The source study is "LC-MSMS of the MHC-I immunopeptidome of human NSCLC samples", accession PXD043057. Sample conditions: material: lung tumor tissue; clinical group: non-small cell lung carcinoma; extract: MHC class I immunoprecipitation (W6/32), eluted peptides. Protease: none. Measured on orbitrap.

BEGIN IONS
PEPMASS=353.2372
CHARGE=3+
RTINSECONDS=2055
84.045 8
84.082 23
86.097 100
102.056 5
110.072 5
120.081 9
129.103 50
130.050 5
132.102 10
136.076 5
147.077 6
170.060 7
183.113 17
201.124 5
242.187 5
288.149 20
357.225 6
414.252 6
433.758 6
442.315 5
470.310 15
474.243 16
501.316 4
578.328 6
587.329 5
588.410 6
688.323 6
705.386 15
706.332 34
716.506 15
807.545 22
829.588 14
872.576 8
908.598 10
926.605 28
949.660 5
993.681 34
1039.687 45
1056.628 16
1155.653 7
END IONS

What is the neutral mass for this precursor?
1056.690 Da [(m/z − 1.00728) × 3].

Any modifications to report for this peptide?
No modification to report.

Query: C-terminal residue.
The residue is leucine or isoleucine (L/I).

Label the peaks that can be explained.
132.10 = y1 | 588.41 = y5 | 716.51 = y6 | 829.59 = y7 | 926.61 = b8 | 807.55 = b7-H2O | 908.60 = b8-H2O | 102.06 = a1 | 201.12 = a2 | 84.05 = immonium E-H2O | 84.08 = immonium K-NH3 | 86.10 = immonium L/I

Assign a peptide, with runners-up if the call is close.
EVLKKVKTL - confident, 98%